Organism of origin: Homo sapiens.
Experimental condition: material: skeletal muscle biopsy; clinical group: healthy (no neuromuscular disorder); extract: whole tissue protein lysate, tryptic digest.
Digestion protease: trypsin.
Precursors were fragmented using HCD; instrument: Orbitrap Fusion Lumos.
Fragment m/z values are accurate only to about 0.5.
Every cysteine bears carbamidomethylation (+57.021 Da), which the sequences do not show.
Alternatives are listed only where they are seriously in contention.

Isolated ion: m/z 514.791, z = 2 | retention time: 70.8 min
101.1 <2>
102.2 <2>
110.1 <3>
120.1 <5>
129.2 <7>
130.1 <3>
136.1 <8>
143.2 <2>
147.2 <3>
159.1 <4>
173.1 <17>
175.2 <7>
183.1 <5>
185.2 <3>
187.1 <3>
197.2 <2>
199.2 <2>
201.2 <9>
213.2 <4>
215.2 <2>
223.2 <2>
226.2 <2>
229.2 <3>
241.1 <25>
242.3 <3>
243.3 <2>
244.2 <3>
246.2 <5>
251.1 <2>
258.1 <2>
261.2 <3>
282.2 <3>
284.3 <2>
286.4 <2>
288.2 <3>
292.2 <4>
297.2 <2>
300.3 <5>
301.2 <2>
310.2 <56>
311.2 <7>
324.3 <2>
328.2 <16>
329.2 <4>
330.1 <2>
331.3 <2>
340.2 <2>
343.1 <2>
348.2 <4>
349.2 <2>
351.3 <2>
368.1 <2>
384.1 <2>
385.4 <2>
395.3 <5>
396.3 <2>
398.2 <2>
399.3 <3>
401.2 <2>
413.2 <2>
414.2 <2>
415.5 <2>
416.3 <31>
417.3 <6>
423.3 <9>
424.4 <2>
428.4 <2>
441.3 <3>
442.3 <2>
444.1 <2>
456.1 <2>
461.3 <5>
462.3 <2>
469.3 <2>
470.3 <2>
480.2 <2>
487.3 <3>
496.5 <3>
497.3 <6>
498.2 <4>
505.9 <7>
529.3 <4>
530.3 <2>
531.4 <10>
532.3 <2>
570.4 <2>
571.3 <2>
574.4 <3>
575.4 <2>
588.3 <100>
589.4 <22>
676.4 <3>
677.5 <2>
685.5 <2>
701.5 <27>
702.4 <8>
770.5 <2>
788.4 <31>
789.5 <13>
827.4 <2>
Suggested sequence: (+27.99)-VLSIGDGIAR
Estimated probability: 0.85
Source protein: ATP synthase F(1) complex subunit alpha, mitochondrial (ATP5F1A, P25705)
Residues: 74-83
Taxon: Homo sapiens
Precursor neutral mass: 1027.567 Da
Order taken from the database: V1-L2, G7-I8
Ions assigned:
175.2  y1
246.2  y2
416.3  y4
531.4  y5
588.3  y6
701.5  y7
788.4  y8
241.1  b2
328.2  b3
441.3  b4
229.2  y2-NH3
571.3  y6-NH3
770.5  y8-H2O
223.2  b2-H2O
310.2  b3-H2O
423.3  b4-H2O
213.2  a2
300.3  a3
413.2  a4
470.3  a5
417.3  y4 13C
424.4  b4-H2O 13C
532.3  y5 13C
589.4  y6 13C
702.4  y7 13C
789.5  y8 13C